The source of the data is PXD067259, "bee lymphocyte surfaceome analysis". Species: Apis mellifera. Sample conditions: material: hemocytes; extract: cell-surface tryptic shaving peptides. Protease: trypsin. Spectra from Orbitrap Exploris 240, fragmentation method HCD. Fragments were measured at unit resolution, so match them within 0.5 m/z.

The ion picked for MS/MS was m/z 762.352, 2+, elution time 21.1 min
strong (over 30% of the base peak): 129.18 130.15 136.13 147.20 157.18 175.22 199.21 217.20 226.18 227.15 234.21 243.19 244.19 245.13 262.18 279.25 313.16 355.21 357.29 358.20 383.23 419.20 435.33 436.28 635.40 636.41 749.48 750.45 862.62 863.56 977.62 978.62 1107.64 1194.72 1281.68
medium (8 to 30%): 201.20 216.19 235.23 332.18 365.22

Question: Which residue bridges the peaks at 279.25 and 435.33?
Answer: The peaks are 156.08 apart, matching arginine (R) with residue mass 156.10.

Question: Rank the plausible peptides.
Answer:
- ENSSEDINSIRPY 0.99

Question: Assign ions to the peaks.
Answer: 136.13 Y immonium; 216.19 a2; 226.18 b2-H2O; 244.19 b2; 279.25 y2; 313.16 b3-H2O; 435.33 y3; 635.40 y5; 749.48 y6; 862.62 y7; 977.62 y8

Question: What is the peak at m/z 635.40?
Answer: You are looking at y5 at m/z 635.40, which corresponds to the last 5 residues (SIRPY), charge 1+.

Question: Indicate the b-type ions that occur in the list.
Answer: b2.

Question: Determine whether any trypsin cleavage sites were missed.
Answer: No missed cleavages.